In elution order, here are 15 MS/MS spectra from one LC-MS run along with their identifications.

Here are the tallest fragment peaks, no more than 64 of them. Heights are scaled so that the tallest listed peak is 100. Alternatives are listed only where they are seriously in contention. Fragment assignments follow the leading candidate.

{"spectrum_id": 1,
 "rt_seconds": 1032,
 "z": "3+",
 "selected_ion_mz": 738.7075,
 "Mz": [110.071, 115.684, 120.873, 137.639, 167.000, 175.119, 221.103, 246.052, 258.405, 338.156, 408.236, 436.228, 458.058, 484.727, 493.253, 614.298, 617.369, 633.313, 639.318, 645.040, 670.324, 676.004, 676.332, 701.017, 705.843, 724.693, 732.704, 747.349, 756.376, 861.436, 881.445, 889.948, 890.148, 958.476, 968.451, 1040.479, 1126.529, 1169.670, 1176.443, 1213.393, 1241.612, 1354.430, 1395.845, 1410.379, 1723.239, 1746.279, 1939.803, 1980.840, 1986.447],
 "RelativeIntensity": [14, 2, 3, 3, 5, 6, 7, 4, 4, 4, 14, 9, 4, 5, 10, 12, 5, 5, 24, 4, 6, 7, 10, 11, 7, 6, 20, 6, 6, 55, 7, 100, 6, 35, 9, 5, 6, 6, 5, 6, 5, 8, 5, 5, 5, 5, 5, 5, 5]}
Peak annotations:
mz,ion
175.119,y1
614.298,y5
968.451,y9
484.727,y9^2+
1126.529,y11
705.843,y14^2+
756.376,y15^2+
861.436,y17^2+
889.948,y18^2+
958.476,y19^2+
639.318,y19^3+
701.017,y21^3+
436.228,b4
493.253,b5
408.236,a4
732.704,prec-H2O^3+
110.071,immonium H
Leading candidate: LGQHGPLTGRAASPAADNSTHR
Probability: 90%
Bonds covered: 10 of 21

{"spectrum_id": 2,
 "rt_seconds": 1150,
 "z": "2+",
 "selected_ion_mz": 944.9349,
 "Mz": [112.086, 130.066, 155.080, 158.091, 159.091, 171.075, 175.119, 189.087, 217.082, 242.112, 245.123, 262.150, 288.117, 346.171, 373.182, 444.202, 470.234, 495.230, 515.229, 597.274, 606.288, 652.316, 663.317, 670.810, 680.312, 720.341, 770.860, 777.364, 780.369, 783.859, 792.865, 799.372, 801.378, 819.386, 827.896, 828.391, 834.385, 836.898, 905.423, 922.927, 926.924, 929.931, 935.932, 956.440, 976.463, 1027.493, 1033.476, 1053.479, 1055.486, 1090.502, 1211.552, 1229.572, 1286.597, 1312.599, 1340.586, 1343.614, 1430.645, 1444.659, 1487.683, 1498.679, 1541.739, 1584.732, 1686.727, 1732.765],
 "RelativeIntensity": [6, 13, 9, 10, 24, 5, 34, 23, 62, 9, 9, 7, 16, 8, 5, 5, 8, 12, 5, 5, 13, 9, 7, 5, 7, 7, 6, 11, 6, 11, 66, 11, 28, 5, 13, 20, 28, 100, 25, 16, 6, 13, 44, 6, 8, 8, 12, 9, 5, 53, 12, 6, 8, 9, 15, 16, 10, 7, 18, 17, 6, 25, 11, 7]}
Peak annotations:
mz,ion
175.119,y1
262.150,y2
663.317,y6
720.341,y7
777.364,y8
834.385,y9
905.423,y10
976.463,y11
1033.476,y12
1090.502,y13
652.316,y15^2+
801.378,y19^2+
836.898,y20^2+
217.082,b2
288.117,b3
799.372,b9
1055.486,b13
1340.586,b18
158.091,y1-NH3
245.123,y2-NH3
346.171,y3-NH3
1229.572,y14-NH3
1286.597,y15-NH3
1343.614,y16-NH3
1430.645,y17-NH3
1487.683,y18-NH3
1584.732,y19-NH3
792.865,y19-NH3^2+
827.896,y20-H2O^2+
828.391,y20-NH3^2+
189.087,a2
1027.493,a13
1312.599,a18
935.932,prec-H2O^2+
155.080,PG internal
242.112,PGS internal
112.086,immonium R-NH3
159.091,immonium W
Leading candidate: SEAPGSGGRGGAAGGGGGWTSR
Probability: 99%
Bonds covered: 14 of 21

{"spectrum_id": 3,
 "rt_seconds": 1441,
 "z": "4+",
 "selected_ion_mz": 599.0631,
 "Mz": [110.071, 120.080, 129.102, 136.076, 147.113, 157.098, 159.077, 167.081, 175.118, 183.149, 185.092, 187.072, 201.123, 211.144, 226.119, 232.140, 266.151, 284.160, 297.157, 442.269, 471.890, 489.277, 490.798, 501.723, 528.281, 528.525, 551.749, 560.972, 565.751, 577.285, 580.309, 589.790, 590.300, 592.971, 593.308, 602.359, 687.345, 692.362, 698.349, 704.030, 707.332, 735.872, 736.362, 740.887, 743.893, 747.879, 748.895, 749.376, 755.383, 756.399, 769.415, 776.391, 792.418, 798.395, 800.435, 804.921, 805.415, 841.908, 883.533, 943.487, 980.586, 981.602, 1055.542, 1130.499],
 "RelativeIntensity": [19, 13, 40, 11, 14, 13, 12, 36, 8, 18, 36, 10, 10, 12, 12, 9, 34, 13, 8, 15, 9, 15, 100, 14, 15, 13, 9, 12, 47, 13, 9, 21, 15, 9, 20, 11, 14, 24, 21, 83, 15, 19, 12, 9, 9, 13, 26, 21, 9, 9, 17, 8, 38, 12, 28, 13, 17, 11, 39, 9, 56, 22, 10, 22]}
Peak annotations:
mz,ion
175.118,y1
232.140,y2
489.277,y4
602.359,y5
883.533,y8
442.269,y8^2+
980.586,y9
490.798,y9^2+
1055.542,y19^2+
704.030,y19^3+
185.092,b2
284.160,b3
707.332,b13^2+
471.890,b13^3+
167.081,b2-H2O
266.151,b3-H2O
157.098,a2
159.077,SA internal
187.072,EG internal
226.119,PQ internal
297.157,AQP internal
110.071,immonium H
Leading candidate: PSVPQEQHSHSAQPPALLKEGR
Probability: 90%
Bonds covered: 8 of 21

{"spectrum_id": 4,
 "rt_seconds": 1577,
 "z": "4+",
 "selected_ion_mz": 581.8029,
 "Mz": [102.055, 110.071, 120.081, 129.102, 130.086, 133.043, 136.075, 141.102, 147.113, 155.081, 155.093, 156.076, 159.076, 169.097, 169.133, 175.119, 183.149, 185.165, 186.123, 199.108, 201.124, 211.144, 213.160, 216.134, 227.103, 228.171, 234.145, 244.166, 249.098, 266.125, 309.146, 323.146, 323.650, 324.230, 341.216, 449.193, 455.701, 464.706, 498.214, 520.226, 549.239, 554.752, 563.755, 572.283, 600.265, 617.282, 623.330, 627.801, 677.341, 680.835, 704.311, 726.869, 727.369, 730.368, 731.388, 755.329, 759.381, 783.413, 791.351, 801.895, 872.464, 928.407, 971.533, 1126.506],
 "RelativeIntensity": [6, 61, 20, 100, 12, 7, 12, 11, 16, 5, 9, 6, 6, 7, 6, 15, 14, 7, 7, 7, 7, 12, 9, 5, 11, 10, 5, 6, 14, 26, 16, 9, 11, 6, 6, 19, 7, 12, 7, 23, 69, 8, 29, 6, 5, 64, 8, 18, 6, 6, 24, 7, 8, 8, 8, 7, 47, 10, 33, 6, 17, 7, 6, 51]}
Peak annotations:
mz,ion
175.119,y1
449.193,y4
520.226,y5
617.282,y6
309.146,y6^2+
704.311,y7
791.351,y8
928.407,y9
464.706,y9^2+
1126.506,y11
563.755,y11^2+
627.801,y12^2+
677.341,y13^2+
726.869,y14^2+
783.413,y15^2+
266.125,b2
323.146,b3
549.239,b5
323.650,b6^2+
759.381,b7
872.464,b8
971.533,b9
600.265,y6-NH3
455.701,y9-H2O^2+
554.752,y11-H2O^2+
249.098,b2-NH3
731.388,a7
141.102,PA-CO internal
155.081,GP internal
169.097,PA internal
183.149,PL-CO internal
185.165,LV-CO internal
199.108,PT internal
211.144,PL internal
213.160,LV internal
227.103,PE internal
228.171,VK internal
324.230,PLL internal
102.055,immonium E
110.071,immonium H
133.043,immonium C(cam)
727.369,y14^2+ M+1
Leading candidate: HQGPEPLLVVKPTHSSPAGGC[Carbamidomethyl]R
Probability: 99%
Bonds covered: 16 of 21

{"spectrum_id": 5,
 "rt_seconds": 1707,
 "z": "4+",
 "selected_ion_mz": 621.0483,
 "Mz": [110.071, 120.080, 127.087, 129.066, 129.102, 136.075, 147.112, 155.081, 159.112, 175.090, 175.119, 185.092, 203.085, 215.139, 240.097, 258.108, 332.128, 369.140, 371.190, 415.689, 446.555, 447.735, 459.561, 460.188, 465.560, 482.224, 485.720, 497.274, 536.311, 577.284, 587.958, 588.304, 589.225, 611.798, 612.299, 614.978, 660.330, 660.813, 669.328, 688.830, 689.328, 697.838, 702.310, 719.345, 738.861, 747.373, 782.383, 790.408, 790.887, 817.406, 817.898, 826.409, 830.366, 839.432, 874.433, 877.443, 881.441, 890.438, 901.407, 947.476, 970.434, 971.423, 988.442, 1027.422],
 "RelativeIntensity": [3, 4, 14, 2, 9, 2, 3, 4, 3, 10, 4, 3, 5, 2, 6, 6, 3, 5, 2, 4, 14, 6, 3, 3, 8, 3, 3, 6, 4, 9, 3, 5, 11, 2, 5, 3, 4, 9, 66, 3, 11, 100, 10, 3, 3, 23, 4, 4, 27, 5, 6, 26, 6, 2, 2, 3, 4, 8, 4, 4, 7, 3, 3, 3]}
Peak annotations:
mz,ion
175.119,y1
447.735,y7^2+
497.274,y8^2+
577.284,y9^2+
669.328,y11^2+
446.555,y11^3+
697.838,y12^2+
465.560,y12^3+
747.373,y13^2+
790.887,y14^2+
826.409,y15^2+
890.438,y16^2+
203.085,b2
332.128,b3
460.188,b4
589.225,b5
702.310,b6
830.366,b7
901.407,b8
988.442,b9
790.408,y6-NH3
877.443,y7-NH3
611.798,y10-H2O^2+
660.330,y11-H2O^2+
660.813,y11-NH3^2+
688.830,y12-H2O^2+
689.328,y12-NH3^2+
738.861,y13-NH3^2+
782.383,y14-NH3^2+
817.406,y15-H2O^2+
817.898,y15-NH3^2+
881.441,y16-H2O^2+
970.434,b9-H2O
971.423,b9-NH3
175.090,a2
127.087,GP-CO internal
155.081,GP internal
185.092,PS internal
240.097,EQ-H2O internal
258.108,EQ internal
371.190,QEL internal
110.071,immonium H
Leading candidate: AMEQELQASVGPSC[Carbamidomethyl]VSPNHRQR
Probability: 99%
Bonds covered: 14 of 21

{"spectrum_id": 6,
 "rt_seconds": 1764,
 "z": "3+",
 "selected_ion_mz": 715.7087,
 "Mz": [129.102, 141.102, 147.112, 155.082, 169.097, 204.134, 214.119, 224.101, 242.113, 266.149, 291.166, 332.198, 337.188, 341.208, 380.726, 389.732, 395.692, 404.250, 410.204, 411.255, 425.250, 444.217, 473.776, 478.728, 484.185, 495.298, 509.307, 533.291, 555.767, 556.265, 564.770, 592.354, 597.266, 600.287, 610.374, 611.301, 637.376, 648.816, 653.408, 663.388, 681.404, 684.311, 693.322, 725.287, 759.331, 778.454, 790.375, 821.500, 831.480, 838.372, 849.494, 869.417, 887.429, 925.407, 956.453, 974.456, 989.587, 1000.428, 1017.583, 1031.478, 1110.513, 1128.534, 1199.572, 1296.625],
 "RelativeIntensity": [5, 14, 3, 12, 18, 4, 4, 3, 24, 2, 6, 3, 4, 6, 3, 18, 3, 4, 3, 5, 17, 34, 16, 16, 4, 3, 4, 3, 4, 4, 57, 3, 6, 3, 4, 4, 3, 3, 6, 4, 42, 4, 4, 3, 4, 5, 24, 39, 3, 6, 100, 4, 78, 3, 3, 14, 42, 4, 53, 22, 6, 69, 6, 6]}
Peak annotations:
mz,ion
147.112,y1
204.134,y2
291.166,y3
404.250,y4
533.291,y5
693.322,y6
790.375,y7
395.692,y7^2+
887.429,y8
444.217,y8^2+
974.456,y9
1031.478,y10
1128.534,y11
564.770,y11^2+
1199.572,y12
600.287,y12^2+
1296.625,y13
648.816,y13^2+
169.097,b2
681.404,b7
341.208,b7^2+
778.454,b8
389.732,b8^2+
849.494,b9
425.250,b9^2+
473.776,b10^2+
1017.583,b11
129.102,y1-H2O
869.417,y8-H2O
956.453,y9-H2O
478.728,y9-H2O^2+
555.767,y11-H2O^2+
592.354,b6-H2O
663.388,b7-H2O
332.198,b7-H2O^2+
380.726,b8-H2O^2+
831.480,b9-H2O
141.102,a2
653.408,a7
821.500,a9
989.587,a11
155.082,PG internal
224.101,PGS-H2O internal
242.113,PGS internal
266.149,PAP internal
337.188,APAP internal
410.204,PAPGS internal
484.185,PPC[Carbamidomethyl]E internal
597.266,PPC[Carbamidomethyl]EL internal
556.265,y11-H2O^2+ M+1
Leading candidate: PARLATAPAPAPGSPPC[Carbamidomethyl]ELSGK
Probability: 99%
Bonds covered: 16 of 21

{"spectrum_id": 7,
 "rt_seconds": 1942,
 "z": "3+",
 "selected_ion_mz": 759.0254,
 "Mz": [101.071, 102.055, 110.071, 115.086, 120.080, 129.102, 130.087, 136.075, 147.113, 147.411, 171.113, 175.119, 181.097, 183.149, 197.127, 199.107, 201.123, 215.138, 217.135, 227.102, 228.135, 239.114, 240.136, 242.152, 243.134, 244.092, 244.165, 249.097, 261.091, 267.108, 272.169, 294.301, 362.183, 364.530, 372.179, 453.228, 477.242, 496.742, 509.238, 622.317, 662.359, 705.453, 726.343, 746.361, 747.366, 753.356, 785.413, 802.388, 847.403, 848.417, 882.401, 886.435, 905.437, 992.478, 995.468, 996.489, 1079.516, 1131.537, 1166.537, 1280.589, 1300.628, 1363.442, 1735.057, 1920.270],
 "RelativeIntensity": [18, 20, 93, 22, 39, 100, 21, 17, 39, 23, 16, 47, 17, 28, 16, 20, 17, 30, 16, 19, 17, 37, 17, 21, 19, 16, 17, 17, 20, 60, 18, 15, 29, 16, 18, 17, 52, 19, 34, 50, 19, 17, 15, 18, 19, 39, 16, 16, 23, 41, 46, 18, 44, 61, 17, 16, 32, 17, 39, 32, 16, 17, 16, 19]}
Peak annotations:
mz,ion
175.119,y1
477.242,y5
662.359,y7
848.417,y9
905.437,y10
453.228,y10^2+
992.478,y11
496.742,y11^2+
1079.516,y12
1166.537,y13
1280.589,y14
267.108,b2
509.238,b4
622.317,b5
753.356,b6
882.401,b7
995.468,b8
996.489,y20-NH3^2+
249.097,b2-H2O
362.183,b3-H2O
239.114,a2
215.138,EL-CO internal
228.135,LN internal
243.134,EL internal
244.092,GGE internal
261.091,ME internal
372.179,ELE internal
102.055,immonium E
110.071,immonium H
Leading candidate: HELELMELNSSSGGEGKTGGSR
Probability: 99%
Bonds covered: 14 of 21

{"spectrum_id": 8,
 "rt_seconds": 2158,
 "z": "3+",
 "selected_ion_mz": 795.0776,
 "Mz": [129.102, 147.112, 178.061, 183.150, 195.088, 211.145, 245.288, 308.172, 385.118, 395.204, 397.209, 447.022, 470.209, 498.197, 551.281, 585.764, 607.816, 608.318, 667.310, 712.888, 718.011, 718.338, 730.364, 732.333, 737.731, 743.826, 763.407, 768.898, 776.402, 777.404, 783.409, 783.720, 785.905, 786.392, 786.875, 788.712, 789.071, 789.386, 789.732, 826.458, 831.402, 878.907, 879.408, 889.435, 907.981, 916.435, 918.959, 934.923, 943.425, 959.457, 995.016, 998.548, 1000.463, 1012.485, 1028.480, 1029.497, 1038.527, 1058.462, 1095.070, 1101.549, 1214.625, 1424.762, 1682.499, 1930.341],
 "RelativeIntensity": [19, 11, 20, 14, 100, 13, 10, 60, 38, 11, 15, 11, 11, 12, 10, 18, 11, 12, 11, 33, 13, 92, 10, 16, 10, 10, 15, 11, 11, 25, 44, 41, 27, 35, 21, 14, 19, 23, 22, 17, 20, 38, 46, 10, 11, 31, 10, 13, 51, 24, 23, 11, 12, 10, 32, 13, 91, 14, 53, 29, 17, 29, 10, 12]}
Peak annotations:
mz,ion
730.364,y6
916.435,y8
1101.549,y10
551.281,y10^2+
1214.625,y11
607.816,y11^2+
1424.762,y13
712.888,y13^2+
826.458,y15^2+
907.981,y16^2+
995.016,y18^2+
1038.527,y19^2+
1095.070,y20^2+
195.088,b2
308.172,b3
395.204,b4
732.333,b7
831.402,b8
959.457,b9
1012.485,b19-NH3^2+
789.071,prec-H2O^3+
183.150,PL-CO internal
211.145,PL internal
608.318,y11^2+ M+1
Leading candidate: GHLSSSYVQPLLGKGENC[Carbamidomethyl]LAPR
Probability: 99%
Bonds covered: 11 of 21

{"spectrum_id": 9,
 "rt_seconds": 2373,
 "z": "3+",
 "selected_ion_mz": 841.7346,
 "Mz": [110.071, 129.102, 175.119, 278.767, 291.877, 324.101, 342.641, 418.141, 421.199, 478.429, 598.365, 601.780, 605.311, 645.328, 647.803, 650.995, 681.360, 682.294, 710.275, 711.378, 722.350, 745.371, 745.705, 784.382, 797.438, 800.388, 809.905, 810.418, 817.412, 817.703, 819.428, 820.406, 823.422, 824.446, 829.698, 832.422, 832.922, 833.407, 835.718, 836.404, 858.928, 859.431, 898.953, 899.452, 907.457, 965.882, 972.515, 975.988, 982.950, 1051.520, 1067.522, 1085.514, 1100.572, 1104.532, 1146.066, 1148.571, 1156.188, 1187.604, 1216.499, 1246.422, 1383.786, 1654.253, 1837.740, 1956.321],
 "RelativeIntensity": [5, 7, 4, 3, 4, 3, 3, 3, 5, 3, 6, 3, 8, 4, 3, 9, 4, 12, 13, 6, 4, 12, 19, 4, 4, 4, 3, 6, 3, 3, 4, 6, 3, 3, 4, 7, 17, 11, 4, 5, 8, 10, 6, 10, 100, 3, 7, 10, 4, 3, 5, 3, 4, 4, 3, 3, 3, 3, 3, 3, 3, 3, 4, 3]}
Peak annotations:
mz,ion
175.119,y1
810.418,y14^2+
858.928,y15^2+
907.457,y16^2+
975.988,y17^2+
745.371,y19^3+
898.953,y16-NH3^2+
835.718,prec-H2O^3+
421.199,PWH internal
110.071,immonium H
745.705,y19^3+ M+1
859.431,y15^2+ M+1
899.452,y16-NH3^2+ M+1
Leading candidate: SSDPWHPPSLSPNSWNRQAGFR
Probability: 90%
Bonds covered: 6 of 21

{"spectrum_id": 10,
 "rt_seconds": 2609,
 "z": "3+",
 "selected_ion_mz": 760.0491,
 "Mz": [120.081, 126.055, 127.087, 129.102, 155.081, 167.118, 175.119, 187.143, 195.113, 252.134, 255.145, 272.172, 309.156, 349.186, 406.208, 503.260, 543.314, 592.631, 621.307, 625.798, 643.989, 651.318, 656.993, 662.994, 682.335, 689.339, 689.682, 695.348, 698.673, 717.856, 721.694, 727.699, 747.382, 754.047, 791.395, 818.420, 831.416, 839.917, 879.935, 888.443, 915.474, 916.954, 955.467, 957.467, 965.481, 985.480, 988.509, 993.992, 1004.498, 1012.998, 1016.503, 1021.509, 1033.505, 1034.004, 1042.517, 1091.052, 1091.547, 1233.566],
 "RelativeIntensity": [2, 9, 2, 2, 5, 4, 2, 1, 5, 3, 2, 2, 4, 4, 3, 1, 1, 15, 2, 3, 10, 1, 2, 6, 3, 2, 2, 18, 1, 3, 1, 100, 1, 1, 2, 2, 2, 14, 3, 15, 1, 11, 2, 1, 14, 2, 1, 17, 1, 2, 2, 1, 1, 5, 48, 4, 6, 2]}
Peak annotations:
mz,ion
175.119,y1
272.172,y2
625.798,y11^2+
682.335,y12^2+
717.856,y13^2+
791.395,y14^2+
839.917,y15^2+
888.443,y16^2+
916.954,y17^2+
965.481,y18^2+
993.992,y19^2+
662.994,y19^3+
1042.517,y20^2+
695.348,y20^3+
1091.052,y21^2+
727.699,y21^3+
195.113,b2
349.186,b4
503.260,b6
915.474,b10
255.145,y2-NH3
1016.503,y9-NH3
1233.566,y11-NH3
879.935,y16-NH3^2+
985.480,y19-NH3^2+
1034.004,y20-NH3^2+
167.118,a2
754.047,prec-H2O^3+
127.087,PG-CO internal
155.081,PG internal
252.134,PPG internal
309.156,PGPG internal
406.208,PPGPG internal
120.081,immonium F
1091.547,y21^2+ M+1
Leading candidate: PPPGPGPPFALGC[Carbamidomethyl]GGAARWYPR
Probability: 99%
Bonds covered: 13 of 21

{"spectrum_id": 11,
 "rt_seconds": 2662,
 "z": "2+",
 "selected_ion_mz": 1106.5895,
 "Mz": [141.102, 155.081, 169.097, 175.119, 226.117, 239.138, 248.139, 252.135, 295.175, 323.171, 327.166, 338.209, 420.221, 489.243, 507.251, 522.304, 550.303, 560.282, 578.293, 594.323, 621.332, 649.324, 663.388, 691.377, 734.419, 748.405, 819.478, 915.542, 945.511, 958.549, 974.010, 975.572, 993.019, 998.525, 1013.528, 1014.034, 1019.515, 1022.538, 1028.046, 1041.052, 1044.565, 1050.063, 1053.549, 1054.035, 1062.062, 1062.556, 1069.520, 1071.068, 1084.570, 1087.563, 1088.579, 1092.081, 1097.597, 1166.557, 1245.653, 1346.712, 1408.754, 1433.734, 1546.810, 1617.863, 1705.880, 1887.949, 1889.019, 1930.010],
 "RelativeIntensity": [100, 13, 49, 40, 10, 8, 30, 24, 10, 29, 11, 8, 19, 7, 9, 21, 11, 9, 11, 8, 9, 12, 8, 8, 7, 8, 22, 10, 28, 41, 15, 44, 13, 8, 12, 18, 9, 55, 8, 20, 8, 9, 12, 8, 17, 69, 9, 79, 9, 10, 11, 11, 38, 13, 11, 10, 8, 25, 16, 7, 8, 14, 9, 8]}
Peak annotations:
mz,ion
175.119,y1
522.304,y4
975.572,y8
945.511,y18^2+
974.010,y19^2+
1022.538,y20^2+
1071.068,y21^2+
169.097,b2
323.171,b4
420.221,b5
578.293,b7
649.324,b8
1019.515,b21^2+
748.405,y6-NH3
958.549,y8-NH3
1245.653,y11-NH3
1346.712,y12-NH3
1433.734,y13-NH3
1546.810,y14-NH3
1617.863,y15-NH3
1930.010,y19-NH3
1013.528,y20-H2O^2+
1014.034,y20-NH3^2+
1062.062,y21-H2O^2+
1062.556,y21-NH3^2+
248.139,b3-H2O
560.282,b7-H2O
141.102,a2
295.175,a4
621.332,a8
1097.597,prec-H2O^2+
155.081,PG internal
226.117,GPA internal
252.135,PPG internal
327.166,PASA internal
Leading candidate: APPGPASALSTSAEPLSRSIFR
Probability: 90%
Bonds covered: 10 of 21

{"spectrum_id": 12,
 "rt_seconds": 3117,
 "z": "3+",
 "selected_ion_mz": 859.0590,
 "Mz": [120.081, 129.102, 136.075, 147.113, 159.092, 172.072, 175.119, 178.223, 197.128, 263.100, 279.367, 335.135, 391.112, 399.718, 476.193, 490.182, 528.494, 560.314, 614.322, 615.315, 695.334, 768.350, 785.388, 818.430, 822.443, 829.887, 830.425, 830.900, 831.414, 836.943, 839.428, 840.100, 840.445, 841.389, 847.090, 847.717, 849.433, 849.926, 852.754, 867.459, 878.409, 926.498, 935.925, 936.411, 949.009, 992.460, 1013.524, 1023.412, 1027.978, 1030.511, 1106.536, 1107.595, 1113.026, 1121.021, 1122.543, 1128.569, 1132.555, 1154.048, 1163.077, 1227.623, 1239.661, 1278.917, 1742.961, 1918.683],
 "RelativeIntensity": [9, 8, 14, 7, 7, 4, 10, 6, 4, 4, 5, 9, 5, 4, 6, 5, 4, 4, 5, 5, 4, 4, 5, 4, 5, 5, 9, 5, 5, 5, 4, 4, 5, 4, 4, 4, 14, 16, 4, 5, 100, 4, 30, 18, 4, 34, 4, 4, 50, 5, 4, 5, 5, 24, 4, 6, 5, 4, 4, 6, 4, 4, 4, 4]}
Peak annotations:
mz,ion
175.119,y1
822.443,y7
615.315,y10^2+
829.887,y14^2+
878.409,y15^2+
935.925,y16^2+
992.460,y17^2+
1027.978,y18^2+
1121.021,y19^2+
172.072,b2
335.135,b3
120.081,immonium F
136.075,immonium Y
159.092,immonium W
Leading candidate: GNYWALDPNAEDMFESGSFLRR
Probability: 90%
Bonds covered: 10 of 21

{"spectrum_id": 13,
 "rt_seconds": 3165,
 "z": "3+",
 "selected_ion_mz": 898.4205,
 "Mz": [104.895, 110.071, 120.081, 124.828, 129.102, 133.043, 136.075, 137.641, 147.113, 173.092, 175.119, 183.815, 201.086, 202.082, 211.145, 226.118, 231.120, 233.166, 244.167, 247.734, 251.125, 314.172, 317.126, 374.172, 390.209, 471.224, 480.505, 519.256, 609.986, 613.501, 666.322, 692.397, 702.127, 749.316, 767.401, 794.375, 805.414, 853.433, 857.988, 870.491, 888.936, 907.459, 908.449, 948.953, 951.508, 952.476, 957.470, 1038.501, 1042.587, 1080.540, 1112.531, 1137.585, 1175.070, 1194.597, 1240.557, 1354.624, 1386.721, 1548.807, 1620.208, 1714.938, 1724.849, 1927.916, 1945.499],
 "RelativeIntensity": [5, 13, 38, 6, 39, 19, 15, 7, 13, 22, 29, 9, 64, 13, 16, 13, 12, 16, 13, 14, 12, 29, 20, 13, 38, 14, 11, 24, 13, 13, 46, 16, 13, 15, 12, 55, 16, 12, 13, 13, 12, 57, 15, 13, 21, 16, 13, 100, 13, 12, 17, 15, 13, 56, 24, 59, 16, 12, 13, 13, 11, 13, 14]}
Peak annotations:
mz,ion
175.119,y1
390.209,y3
519.256,y4
666.322,y5
794.375,y6
907.459,y7
1038.501,y8
1137.585,y9
1194.597,y10
1354.624,y11
201.086,b2
314.172,b3
805.414,b7
952.476,b8
1240.557,b10
251.125,y4-H2O^2+
173.092,a2
317.126,VC[Carbamidomethyl]G internal
120.081,immonium F
133.043,immonium C(cam)
Leading candidate: AELFTDKFC[Carbamidomethyl]QVC[Carbamidomethyl]GVMLQFESQR
Probability: 98%
Bonds covered: 15 of 21

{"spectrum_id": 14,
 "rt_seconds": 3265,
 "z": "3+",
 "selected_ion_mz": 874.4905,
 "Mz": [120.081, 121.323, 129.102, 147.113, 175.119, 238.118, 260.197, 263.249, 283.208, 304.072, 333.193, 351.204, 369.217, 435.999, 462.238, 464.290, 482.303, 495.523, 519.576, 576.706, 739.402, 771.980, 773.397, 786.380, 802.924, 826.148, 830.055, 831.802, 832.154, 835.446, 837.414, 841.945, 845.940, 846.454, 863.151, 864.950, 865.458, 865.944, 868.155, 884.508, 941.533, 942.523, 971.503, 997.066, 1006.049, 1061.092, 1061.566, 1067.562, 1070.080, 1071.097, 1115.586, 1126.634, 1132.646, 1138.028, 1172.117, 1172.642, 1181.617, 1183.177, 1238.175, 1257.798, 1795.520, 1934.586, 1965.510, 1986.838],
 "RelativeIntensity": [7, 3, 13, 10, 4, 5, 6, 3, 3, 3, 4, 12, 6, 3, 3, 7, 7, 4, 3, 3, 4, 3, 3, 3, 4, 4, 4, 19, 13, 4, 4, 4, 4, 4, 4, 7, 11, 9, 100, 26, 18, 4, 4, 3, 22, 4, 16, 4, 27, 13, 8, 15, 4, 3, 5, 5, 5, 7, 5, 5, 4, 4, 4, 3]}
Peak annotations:
mz,ion
147.113,y1
260.197,y2
884.508,y15^2+
941.533,y16^2+
1006.049,y17^2+
1070.080,y18^2+
1126.634,y19^2+
1183.177,y20^2+
1238.175,b21^2+
129.102,y1-H2O
997.066,y17-H2O^2+
1061.092,y18-H2O^2+
1061.566,y18-NH3^2+
120.081,b2-H2O^2+
1172.642,b20-H2O^2+
Leading candidate: QKLIQENPEVWFIRPVSPSLLK
Probability: 90%
Bonds covered: 8 of 21

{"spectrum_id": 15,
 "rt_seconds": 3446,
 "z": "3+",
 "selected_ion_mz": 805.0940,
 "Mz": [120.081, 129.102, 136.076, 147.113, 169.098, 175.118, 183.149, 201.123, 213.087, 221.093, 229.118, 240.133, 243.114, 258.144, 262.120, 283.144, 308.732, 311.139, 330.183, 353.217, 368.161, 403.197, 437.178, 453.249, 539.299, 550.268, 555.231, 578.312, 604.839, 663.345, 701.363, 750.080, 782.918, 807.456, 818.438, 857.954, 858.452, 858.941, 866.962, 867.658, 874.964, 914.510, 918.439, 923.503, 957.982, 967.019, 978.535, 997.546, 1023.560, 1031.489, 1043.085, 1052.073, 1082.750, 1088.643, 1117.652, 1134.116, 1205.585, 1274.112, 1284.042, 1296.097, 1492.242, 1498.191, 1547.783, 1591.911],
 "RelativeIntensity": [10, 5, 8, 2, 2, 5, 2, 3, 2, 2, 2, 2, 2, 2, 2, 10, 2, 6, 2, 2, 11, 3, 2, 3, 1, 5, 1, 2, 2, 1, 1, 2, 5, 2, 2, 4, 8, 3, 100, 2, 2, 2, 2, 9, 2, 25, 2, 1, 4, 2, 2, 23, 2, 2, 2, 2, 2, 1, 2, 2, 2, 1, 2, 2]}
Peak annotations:
mz,ion
175.118,y1
782.918,y14^2+
818.438,y15^2+
866.962,y16^2+
923.503,y17^2+
967.019,y18^2+
1023.560,y19^2+
1052.073,y20^2+
311.139,b2
368.161,b3
857.954,y16-H2O^2+
858.452,y16-NH3^2+
550.268,b5-H2O
663.345,b6-H2O
283.144,a2
169.098,PA internal
201.123,LS internal
221.093,YG internal
240.133,GLS-H2O internal
258.144,GLS internal
120.081,immonium F
136.076,immonium Y
Leading candidate: FYGLSIPAGGLEMAQLRFLSSR
Probability: 90%
Bonds covered: 8 of 21

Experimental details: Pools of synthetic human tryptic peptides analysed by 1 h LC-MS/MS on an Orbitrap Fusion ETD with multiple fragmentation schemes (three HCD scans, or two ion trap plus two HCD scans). Conditions of this sample: run type: standard. Fragmented using HCD. The peptides are synthetic standards.